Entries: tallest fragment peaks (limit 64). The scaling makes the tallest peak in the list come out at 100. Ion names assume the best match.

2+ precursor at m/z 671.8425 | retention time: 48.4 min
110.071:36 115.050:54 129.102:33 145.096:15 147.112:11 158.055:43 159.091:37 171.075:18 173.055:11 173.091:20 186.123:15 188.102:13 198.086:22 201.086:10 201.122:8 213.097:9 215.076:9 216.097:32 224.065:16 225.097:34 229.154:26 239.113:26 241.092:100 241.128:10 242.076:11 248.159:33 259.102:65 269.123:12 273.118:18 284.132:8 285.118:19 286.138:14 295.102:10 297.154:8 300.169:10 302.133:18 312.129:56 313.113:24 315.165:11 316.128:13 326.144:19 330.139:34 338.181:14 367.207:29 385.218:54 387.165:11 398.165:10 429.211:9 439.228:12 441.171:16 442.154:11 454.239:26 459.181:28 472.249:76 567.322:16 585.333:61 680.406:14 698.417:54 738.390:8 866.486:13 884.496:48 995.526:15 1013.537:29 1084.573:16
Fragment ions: 110.071: imm H, 129.102: y1-H2O, 145.096: TA-CO internal, 147.112: y1, 158.055: b1, 159.091: imm W, 173.091: TA internal, 201.086: AE internal, 201.122: LS internal, 225.097: SH internal, 239.113: HT internal, 241.092: b2-H2O, 242.076: b2-NH3, 248.159: y2, 259.102: b2, 300.169: WL internal, 302.133: TAE internal, 312.129: b3-H2O, 313.113: b3-NH3, 316.128: EW internal, 326.144: SHT internal, 330.139: b3, 338.181: LSH internal, 367.207: y3-H2O, 385.218: y3, 387.165: AEW internal, 429.211: EWL internal, 439.228: LSHT internal, 441.171: b4-H2O, 442.154: b4-NH3, 454.239: y4-H2O, 459.181: b4, 472.249: y4, 567.322: y5-H2O, 585.333: y5, 680.406: y6-H2O, 698.417: y6, 866.486: y7-H2O, 884.496: y7, 995.526: y8-H2O, 1013.537: y8, 1084.573: y9
ID: (carb)-NTAEWLLSHTK 99%
Mods: carbamylation on the N-terminus; Elemental formula: C59H91N17O19; Monoisotopic mass: 1341.6677 Da; Error: +2.0 ppm; Matched intensity: 77%; Bond coverage: 10 of 10; Organism: Homo sapiens; Measured neutral mass: 1341.670 Da

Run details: Sample species: Homo sapiens. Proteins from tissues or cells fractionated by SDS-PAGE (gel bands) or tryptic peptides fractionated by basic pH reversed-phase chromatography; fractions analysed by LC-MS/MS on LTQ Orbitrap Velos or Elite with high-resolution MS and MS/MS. Sample details: clinical group: histologically normal; time: adult; material: CD4+ T cells; extract: basic reversed-phase peptide fractionation; method: basic reversed-phase fractionation, LTQ Orbitrap Velos; fraction: 20. Digestion enzyme: trypsin. Fragmentation mode: HCD.